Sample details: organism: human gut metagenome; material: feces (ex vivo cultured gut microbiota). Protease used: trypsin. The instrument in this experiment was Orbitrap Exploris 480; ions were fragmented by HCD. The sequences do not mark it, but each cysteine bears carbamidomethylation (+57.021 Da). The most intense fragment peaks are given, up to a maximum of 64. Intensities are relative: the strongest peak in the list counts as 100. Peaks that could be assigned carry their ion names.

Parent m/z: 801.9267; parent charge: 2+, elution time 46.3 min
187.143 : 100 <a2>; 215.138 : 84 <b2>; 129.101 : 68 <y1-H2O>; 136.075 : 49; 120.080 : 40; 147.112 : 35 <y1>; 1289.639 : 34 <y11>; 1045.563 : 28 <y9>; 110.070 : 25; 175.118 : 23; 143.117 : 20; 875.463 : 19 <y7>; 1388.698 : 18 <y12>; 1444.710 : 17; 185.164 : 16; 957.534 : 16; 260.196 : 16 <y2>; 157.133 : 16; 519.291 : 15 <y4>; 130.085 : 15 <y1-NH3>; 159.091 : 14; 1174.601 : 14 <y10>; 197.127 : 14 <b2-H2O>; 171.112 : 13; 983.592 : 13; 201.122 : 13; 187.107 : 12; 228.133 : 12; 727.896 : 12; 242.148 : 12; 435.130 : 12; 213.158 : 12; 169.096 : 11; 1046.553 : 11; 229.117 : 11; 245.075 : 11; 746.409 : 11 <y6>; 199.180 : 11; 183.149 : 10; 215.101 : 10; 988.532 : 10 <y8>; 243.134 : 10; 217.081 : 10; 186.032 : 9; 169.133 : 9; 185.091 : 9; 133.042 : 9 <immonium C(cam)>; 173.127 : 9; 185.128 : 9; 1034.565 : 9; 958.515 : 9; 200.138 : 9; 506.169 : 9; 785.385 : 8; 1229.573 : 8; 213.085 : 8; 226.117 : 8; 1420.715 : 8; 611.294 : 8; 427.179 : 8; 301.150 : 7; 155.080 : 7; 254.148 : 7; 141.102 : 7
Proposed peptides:
- TLVDEGLENLCVLK [0.99]
Modified residues: only the fixed ones
Matched intensity: 45%
Backbone bonds with an ion: 10 of 13
Neutral mass: 1601.839 Da
Residues whose order the peaks leave open: T1-L2, N9-L10, C11-V12